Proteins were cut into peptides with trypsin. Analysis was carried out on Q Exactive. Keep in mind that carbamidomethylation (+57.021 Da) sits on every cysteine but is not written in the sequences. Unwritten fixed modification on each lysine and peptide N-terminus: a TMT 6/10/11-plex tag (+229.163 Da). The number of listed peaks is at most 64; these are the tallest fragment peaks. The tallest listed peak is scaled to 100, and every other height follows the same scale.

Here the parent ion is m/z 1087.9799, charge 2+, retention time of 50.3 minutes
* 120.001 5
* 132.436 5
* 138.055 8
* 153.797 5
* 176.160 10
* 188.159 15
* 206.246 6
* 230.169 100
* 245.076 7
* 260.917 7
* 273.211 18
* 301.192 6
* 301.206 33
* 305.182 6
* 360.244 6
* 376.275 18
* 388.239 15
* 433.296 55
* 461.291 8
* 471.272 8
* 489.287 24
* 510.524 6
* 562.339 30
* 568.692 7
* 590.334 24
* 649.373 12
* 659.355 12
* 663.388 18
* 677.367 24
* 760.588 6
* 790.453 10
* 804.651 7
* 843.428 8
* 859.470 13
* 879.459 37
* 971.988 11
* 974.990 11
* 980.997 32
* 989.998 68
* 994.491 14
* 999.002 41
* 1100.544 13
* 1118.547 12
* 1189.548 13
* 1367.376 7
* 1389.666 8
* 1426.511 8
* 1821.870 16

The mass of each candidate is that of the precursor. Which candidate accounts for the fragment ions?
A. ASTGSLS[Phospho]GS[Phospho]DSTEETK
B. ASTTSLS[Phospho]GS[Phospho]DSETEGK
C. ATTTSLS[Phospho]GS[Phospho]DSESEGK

B: ASTTSLS[Phospho]GS[Phospho]DSETEGK. Matched b and y ion counts: 4 for A, 12 for B and 5 for C.

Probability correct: 98%
Ions assigned: 230.169 cleaved tag; 273.211 a1; 301.206 b1; 360.244 a2; 376.275 y1; 388.239 b2; 433.296 y2; 461.291 a3; 471.272 b3-H2O; 489.287 b3; 562.339 y3; 590.334 b4; 649.373 a5; 659.355 b5-H2O; 663.388 y4; 677.367 b5; 790.453 b6; 859.470 b7-H3PO4; 879.459 y6; 994.491 y7